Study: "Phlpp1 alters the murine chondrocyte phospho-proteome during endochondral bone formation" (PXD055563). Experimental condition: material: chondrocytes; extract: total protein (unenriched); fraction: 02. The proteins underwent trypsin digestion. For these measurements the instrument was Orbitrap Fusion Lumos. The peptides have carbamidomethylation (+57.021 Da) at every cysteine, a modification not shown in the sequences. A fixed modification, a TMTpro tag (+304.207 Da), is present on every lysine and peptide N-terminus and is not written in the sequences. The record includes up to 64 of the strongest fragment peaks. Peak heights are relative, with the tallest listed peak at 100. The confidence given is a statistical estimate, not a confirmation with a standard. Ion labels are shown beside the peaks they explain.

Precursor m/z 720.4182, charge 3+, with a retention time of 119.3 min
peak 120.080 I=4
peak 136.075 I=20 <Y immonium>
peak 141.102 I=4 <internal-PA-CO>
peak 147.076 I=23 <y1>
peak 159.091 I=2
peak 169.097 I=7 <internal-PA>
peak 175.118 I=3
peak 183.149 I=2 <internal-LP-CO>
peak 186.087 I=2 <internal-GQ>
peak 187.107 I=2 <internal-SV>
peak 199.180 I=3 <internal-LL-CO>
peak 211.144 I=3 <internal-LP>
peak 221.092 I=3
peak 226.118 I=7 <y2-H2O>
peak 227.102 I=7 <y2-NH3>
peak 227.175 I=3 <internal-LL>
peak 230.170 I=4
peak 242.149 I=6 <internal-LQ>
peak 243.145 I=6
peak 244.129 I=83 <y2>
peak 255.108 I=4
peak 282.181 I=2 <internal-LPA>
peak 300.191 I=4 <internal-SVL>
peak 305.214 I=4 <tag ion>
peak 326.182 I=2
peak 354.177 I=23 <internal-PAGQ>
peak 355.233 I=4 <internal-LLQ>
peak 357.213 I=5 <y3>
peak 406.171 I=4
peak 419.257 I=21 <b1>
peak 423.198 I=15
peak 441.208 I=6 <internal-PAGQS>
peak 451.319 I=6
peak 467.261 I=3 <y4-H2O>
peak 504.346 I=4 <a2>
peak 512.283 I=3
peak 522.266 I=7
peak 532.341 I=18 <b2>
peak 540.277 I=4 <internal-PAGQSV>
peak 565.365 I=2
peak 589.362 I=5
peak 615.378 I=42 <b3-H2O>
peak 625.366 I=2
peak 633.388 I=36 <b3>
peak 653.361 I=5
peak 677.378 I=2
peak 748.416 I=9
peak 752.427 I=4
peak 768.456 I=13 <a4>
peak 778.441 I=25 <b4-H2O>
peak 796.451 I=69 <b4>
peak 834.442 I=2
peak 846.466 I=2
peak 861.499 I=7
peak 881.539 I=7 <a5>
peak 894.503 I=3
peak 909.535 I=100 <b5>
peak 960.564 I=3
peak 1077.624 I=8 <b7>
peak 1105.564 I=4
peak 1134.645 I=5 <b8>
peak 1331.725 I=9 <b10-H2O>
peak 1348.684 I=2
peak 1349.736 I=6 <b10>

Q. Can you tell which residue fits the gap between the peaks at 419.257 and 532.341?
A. The observed gap, 113.084, agrees with the residue mass of leucine or isoleucine (L/I), 113.084.

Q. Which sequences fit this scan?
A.
  NITYLPAGQSVLLQLPQ [99%]